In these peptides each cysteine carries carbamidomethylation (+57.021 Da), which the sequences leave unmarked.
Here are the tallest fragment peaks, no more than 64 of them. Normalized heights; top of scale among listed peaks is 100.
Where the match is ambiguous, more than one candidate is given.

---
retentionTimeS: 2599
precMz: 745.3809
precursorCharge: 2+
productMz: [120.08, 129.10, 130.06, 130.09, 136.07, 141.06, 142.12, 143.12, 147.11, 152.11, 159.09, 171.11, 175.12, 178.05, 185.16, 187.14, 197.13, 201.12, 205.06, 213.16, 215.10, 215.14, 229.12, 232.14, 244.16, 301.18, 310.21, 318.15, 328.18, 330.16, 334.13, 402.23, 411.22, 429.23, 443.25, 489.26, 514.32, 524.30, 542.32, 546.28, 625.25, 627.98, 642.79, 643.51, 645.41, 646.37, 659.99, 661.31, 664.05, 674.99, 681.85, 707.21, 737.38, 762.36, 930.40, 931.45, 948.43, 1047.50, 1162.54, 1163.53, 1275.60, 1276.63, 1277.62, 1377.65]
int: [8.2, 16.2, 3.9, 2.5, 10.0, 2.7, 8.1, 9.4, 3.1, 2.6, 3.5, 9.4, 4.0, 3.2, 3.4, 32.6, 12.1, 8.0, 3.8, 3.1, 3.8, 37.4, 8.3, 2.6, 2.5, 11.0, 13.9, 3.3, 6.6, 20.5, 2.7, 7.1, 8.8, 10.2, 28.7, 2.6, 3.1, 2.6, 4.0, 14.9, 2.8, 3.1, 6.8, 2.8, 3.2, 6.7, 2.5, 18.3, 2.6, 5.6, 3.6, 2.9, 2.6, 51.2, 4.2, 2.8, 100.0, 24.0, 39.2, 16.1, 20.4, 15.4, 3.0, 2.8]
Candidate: LTLDVWTDGSTGPK - 99%
Theoretical neutral mass: 1488.7460 Da; Share of listed intensity explained: 74%; Cleavages seen: 12 of 13; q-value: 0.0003; Protein match: DNA-directed RNA polymerase subunit alpha (rpoA, P20429); Organism: Bacillus subtilis
Peak assignments:
948.43	y9
762.36	y8
1162.54	y11
215.14	b2
187.14	a2
443.25	b4
1047.50	y10
330.16	internal TLD
1275.60	y12
661.31	y7
129.10	y1-H2O
546.28	y6
310.21	b3-H2O
197.13	b2-H2O
301.18	y3
429.23	internal TLDV
229.12	internal LD
201.12	internal LD-CO
402.23	y4
328.18	internal LDV
542.32	b5
215.10	internal DV
159.09	immonium W
147.11	y1
514.32	a5
524.30	b5-H2O
489.26	y5
130.09	y1-NH3
244.16	y2

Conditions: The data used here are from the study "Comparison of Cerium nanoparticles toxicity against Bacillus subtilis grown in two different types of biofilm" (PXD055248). Sample from Bacillus subtilis. Sample conditions: strain: NCIB3610. Protein cleavage by trypsin. Spectra were acquired on Q Exactive.